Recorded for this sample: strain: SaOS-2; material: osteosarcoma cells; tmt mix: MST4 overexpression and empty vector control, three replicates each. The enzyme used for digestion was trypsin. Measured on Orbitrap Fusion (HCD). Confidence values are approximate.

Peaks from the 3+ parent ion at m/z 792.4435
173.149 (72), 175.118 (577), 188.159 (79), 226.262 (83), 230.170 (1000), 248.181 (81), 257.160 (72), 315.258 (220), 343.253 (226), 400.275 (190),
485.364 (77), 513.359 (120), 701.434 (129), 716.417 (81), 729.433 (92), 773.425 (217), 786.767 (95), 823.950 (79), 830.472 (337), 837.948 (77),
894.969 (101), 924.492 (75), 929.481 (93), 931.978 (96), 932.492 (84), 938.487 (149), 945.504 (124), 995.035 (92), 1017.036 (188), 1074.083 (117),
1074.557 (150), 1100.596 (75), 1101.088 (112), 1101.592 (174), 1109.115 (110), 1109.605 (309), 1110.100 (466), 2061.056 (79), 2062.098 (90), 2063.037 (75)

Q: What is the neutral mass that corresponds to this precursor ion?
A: 2374.309 Da. Working: subtract the proton mass 1.00728 from the m/z, then multiply by 3.

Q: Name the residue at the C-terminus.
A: Arginine, i.e. R.

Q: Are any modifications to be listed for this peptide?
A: Yes, list a TMT 6/10/11-plex tag on the N-terminus and a TMT 6/10/11-plex tag on K8.

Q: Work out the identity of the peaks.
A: y1 175.118; intact tag 230.170; y2-NH3 257.160; a1 315.258; b1 343.253; b2 400.275; a3 485.364; b3 513.359; y6 701.434; b5 729.433; b10 2+ 773.425; parent-NH3 3+ 786.767; y12 2+ 823.950; b6 830.472; b11 2+ 837.948; b12 2+ 894.969; b13-H2O 2+ 929.481; y14 2+ 931.978; b13 2+ 938.487; y8 945.504; b14 2+ 995.035; y16 2+ 1017.036; y9 1074.557; b16 2+ 1101.088; b16 2+ M+1 1101.592

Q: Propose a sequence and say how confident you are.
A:
- [TMT6plex]-IGISETNK[TMT6plex]EDENSLLVR - 99%

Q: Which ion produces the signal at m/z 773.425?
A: The peak at m/z 773.425 is assigned to b10 2+, which represents the first 10 residues (IGISETNKED), charge 2+.

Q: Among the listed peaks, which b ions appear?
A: b1, b2, b3, b5, b6, b10, b11, b12, b13, b14 and b16.

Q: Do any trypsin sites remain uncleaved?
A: Total missed: 1 (after K8).